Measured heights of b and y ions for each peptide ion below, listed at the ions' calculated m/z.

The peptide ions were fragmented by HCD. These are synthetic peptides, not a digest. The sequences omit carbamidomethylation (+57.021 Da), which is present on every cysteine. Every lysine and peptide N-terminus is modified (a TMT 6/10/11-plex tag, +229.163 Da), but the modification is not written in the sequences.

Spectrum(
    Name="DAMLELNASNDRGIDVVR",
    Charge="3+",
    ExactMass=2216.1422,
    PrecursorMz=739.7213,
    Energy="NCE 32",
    ms2={175.119: (62, "y(1)"), 345.197: (25, "b(1)"), 373.256: (100, "y(3)"), 407.748: (62, "y(7)(2+)"), 547.275: (12, "b(3)"), 660.359: (12, "b(4)"), 714.881: (25, "y(13)(2+)"), 789.401: (38, "b(5)"), 922.954: (88, "b(15)(2+)"), 936.983: (12, "y(17)(2+)"), 972.488: (12, "b(16)(2+)"), 1022.023: (25, "b(17)(2+)")}
)

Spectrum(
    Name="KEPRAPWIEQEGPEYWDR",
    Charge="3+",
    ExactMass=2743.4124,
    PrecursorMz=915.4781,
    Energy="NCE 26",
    ms2={175.119: (70, "y(1)"), 485.316: (20, "b(4)(2+)"), 639.289: (20, "y(4)"), 716.471: (100, "b(2)"), 783.464: (20, "b(9)(2+)"), 912.014: (30, "b(11)(2+)"), 922.405: (30, "y(7)"), 1014.982: (70, "y(16)(2+)"), 1053.573: (10, "b(14)(2+)"), 1285.658: (10, "b(17)(2+)")}
)

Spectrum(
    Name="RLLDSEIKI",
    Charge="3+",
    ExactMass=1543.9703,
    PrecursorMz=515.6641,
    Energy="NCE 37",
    ms2={132.102: (3, "y(1)"), 193.639: (5, "b(1)(2+)"), 250.181: (3, "b(2)(2+)"), 306.723: (4, "b(3)(2+)"), 364.237: (100, "b(4)(2+)"), 407.753: (5, "b(5)(2+)"), 472.274: (29, "b(6)(2+)"), 489.360: (46, "y(2)"), 499.355: (2, "b(2)"), 528.816: (8, "b(7)(2+)"), 602.444: (17, "y(3)"), 612.439: (2, "b(3)"), 707.445: (1, "b(8)(2+)"), 727.466: (7, "b(4)"), 731.486: (5, "y(4)"), 814.498: (1, "b(5)"), 818.518: (27, "y(5)"), 933.545: (2, "y(6)"), 943.541: (10, "b(6)"), 1046.630: (2, "y(7)"), 1056.625: (4, "b(7)"), 1159.714: (1, "y(8)")}
)

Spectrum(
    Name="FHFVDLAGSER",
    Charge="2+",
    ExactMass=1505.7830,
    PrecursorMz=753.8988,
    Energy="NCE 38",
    ms2={175.119: (70, "y(1)"), 304.162: (13, "y(2)"), 377.239: (59, "b(1)"), 391.194: (2, "y(3)"), 438.234: (59, "b(5)(2+)"), 448.215: (10, "y(4)"), 494.776: (6, "b(6)(2+)"), 514.298: (45, "b(2)"), 519.252: (11, "y(5)"), 530.295: (4, "b(7)(2+)"), 558.806: (3, "b(8)(2+)"), 565.783: (8, "y(10)(2+)"), 602.322: (3, "b(9)(2+)"), 632.336: (100, "y(6)"), 661.366: (23, "b(3)"), 747.363: (14, "y(7)"), 760.434: (10, "b(4)"), 846.432: (23, "y(8)"), 875.461: (44, "b(5)"), 988.545: (8, "b(6)"), 993.500: (34, "y(9)"), 1059.583: (5, "b(7)"), 1116.604: (4, "b(8)"), 1130.559: (28, "y(10)"), 1332.679: (7, "b(10)")}
)

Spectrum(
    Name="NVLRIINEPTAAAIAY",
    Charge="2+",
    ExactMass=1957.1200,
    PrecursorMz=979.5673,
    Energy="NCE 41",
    ms2={182.081: (25, "y(1)"), 253.118: (15, "y(2)"), 344.213: (19, "b(1)"), 443.282: (17, "b(2)"), 556.366: (11, "b(3)"), 591.364: (55, "b(8)(2+)"), 639.890: (31, "b(9)(2+)"), 690.414: (87, "b(10)(2+)"), 725.933: (100, "b(11)(2+)"), 761.451: (63, "b(12)(2+)"), 796.970: (13, "b(13)(2+)"), 825.551: (2, "b(5)"), 938.635: (3, "b(6)"), 1052.678: (5, "b(7)"), 1181.720: (10, "b(8)")}
)

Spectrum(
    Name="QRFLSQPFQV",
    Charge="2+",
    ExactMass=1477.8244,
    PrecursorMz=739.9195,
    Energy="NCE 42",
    ms2={118.086: (9, "y(1)"), 246.145: (14, "y(2)"), 358.229: (19, "b(1)"), 393.213: (4, "y(3)"), 431.261: (25, "b(5)(2+)"), 490.266: (8, "y(4)"), 495.290: (100, "b(6)(2+)"), 514.330: (21, "b(2)"), 543.817: (56, "b(7)(2+)"), 617.351: (17, "b(8)(2+)"), 661.398: (9, "b(3)"), 681.380: (4, "b(9)(2+)"), 774.482: (8, "b(4)"), 861.514: (37, "b(5)"), 989.573: (46, "b(6)"), 1086.626: (2, "b(7)"), 1121.610: (2, "y(9)"), 1233.694: (4, "b(8)")}
)